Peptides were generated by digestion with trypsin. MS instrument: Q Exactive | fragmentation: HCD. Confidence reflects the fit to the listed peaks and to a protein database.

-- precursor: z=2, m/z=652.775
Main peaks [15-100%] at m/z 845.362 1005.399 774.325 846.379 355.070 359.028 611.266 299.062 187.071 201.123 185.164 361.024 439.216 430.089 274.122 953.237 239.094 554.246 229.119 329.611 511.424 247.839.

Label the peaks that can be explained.
b2	187.07
int(DL-CO)	201.12
int(DL)	229.12
int(LC(+57.02))	274.12
y3	439.22
y4	554.25
y5	611.27
y6	774.33
y7	845.36
y8	1005.40

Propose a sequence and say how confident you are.
ADLC(+57.02)AYGDYEK
Confidence in the match: confident, 99%